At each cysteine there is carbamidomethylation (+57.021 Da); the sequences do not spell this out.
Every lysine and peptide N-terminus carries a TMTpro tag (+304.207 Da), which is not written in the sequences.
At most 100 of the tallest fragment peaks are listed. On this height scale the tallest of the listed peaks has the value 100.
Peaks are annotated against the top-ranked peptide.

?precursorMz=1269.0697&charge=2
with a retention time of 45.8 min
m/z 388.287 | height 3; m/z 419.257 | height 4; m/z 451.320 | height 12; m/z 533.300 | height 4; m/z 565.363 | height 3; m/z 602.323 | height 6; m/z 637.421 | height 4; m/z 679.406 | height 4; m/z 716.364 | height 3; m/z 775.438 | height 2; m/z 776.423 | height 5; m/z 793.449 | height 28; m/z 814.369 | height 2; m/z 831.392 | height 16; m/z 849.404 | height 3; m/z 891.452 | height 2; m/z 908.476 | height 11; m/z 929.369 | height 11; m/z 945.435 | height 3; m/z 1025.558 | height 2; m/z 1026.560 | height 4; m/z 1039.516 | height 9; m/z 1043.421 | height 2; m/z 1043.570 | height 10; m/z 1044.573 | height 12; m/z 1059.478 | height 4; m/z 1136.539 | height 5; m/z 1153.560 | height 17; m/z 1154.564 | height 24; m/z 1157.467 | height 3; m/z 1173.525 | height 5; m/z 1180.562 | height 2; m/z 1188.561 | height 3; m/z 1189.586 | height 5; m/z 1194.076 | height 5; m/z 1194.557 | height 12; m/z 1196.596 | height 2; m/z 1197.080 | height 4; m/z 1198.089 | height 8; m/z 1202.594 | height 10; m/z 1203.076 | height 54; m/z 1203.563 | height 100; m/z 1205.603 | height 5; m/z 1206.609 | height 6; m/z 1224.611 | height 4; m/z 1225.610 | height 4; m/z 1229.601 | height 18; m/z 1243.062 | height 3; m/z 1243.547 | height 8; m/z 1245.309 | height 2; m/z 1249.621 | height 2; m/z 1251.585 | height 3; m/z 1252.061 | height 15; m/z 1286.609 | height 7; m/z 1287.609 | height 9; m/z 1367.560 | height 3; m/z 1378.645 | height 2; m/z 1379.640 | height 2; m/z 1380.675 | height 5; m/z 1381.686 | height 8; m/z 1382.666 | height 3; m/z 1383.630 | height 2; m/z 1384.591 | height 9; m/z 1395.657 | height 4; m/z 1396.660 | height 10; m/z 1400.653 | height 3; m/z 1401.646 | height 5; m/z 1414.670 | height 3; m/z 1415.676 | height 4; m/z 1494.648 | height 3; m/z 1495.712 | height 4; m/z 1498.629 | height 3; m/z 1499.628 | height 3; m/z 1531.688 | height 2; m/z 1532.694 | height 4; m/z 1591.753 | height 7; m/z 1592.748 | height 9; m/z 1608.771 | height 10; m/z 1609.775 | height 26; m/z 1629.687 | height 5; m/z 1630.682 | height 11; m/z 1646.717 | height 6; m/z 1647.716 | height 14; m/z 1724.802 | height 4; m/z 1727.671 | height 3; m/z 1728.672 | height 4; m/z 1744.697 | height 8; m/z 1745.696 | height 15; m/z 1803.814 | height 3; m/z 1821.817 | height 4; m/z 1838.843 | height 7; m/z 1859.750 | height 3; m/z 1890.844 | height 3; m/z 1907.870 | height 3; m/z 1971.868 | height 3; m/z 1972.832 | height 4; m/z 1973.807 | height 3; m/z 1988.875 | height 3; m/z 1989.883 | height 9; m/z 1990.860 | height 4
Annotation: b1 419.257, y1 451.320, b2 533.300, y2 565.363, b3-H3PO4 602.323, y3 679.406, b4-H3PO4 716.364, y4-H2O 775.438, y4-NH3 776.423, y4 793.449, b5-H3PO4 831.392, y5-NH3 891.452, y5 908.476, b5 929.369, b6-H3PO4 945.435, y6 1039.516, b6 1043.421, b7-H3PO4 1059.478, y7-NH3 1136.539, y7 1153.560, y7 isotope 1154.564, b8-H3PO4 1173.525, y8-NH3 1249.621, b9-H3PO4 1286.609, b9-H3PO4 isotope 1287.609, b9-NH3 1367.560, y9 1380.675, y9 isotope 1381.686, b9 1384.591, b10-H3PO4 1400.653, b10-H3PO4 isotope 1401.646, b10 1498.629, b10 isotope 1499.628, b11-H3PO4 1531.688, b11-H3PO4 isotope 1532.694, y11-NH3 1591.753, y11-NH3 isotope 1592.748, y11 1608.771, b12-H3PO4 1646.717, b12-NH3 1727.671, b12-NH3 isotope 1728.672, b12 1744.697, b12 isotope 1745.696
Rank 1: NNS(+79.97)NDNNNINMDNNNK
Certainty: confident
PTMs: phosphorylation on S3
Theoretical neutral mass: 2536.1259 Da
Share of listed intensity explained: 40%
Cleavages seen: 12 of 15
Observed mass: 2536.125 Da
Order not shown by the fragments: S3-D5, N8-I9

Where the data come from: Sample: Plasmodium falciparum 3D7. Sample conditions: strain: 3D7; material: schizonts; treatment: compound 2 for 2 h then washout for 15 min; extract: phosphopeptides (SMOAC TiO2 and Fe-NTA), high pH reversed-phase fraction; tmt mix: PKG-GFP control, pkg T695A and pkg T695E lines (rapamycin treated), 3 biological x 2 technical replicates; fraction: 4. Proteins were subjected to digestion with trypsin. Tandem mass spectra were obtained on Orbitrap Eclipse by means of CID fragmentation.